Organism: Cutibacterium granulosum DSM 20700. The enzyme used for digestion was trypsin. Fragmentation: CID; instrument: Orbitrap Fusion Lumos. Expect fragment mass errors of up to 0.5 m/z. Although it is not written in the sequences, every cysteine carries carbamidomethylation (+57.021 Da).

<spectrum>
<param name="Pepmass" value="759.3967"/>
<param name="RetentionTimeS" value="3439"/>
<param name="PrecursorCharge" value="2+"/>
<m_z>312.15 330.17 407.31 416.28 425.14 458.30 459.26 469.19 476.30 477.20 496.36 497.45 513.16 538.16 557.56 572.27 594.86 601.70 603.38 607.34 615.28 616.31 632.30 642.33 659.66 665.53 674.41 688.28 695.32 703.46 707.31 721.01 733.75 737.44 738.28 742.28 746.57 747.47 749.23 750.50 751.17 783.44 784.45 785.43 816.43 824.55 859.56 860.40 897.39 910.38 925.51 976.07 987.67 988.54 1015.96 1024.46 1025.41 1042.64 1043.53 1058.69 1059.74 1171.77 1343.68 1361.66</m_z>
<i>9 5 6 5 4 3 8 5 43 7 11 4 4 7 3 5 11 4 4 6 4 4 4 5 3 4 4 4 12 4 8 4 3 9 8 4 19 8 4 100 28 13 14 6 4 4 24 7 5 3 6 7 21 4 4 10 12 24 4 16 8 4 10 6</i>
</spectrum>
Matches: {"EAELAQLMRPFGR": "99%"}
Mods: none | Formula: C66H108N20O19S | Matched intensity: 63% | Cleavages seen: 6 of 12 | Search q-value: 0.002 | Residues the ladder does not order: A2-E3, L4-Q6, L7-M8, P10-G12
What each peak is: 476.30 y4, 632.30 y5, 594.86 y10++, 695.32 y12++, 330.17 b3, 642.33 b6, 1042.64 b9, 1343.68 b12, 458.30 y4-H2O, 459.26 y4-NH3, 615.28 y5-NH3, 859.56 y7-NH3, 987.67 y8-NH3, 1058.69 y9-NH3, 1171.77 y10-NH3, 312.15 b3-H2O, 425.14 b4-H2O, 496.36 b5-H2O, 737.44 b7-H2O, 1024.46 b9-H2O, 1025.41 b9-NH3, 750.50 parent-H2O++, 477.20 y4 iso1, 497.45 b5-H2O iso1, 860.40 y7-NH3 iso1, 988.54 y8-NH3 iso1, 1043.53 b9 iso1, 1059.74 y9-NH3 iso1